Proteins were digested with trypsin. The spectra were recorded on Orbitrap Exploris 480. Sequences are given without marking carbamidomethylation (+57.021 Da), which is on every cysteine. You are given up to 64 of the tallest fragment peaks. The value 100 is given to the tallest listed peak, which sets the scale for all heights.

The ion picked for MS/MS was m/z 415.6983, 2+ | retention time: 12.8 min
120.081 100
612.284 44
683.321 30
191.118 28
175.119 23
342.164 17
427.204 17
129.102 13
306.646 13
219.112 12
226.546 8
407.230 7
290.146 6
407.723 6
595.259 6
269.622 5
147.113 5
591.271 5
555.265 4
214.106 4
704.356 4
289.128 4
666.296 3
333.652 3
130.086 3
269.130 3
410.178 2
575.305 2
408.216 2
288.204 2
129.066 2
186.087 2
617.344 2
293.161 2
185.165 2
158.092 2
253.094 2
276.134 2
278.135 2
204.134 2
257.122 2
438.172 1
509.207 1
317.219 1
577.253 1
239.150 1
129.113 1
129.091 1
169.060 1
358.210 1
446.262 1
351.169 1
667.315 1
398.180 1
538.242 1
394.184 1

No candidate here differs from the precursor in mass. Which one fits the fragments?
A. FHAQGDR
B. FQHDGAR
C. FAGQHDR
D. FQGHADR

Best fit: C
In terms of matched b and y ions, the counts are 4 for A, 6 for B, 11 for C and 7 for D.

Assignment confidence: near certain
Fragment assignments:
  120.081 immonium F
  612.284 y_5
  683.321 y_6
  191.118 a_2
  175.119 y_1
  342.164 y_6^2
  427.204 y_3
  306.646 y_5^2
  219.112 b_2
  290.146 y_2
  595.259 y_5-NH3
  269.622 y_4-NH3^2
  555.265 y_4
  666.296 y_6-NH3
  333.652 y_6-NH3^2
  269.130 y_4-H2O^2
  410.178 y_3-NH3
  129.066 AG internal
  186.087 GQ internal
  158.092 y_1-NH3
  253.094 HD internal
  276.134 b_3
  278.135 y_4^2
  257.122 AGQ internal
  438.172 GQHD internal
  129.113 immonium R
  538.242 y_4-NH3
  394.184 AGQH internal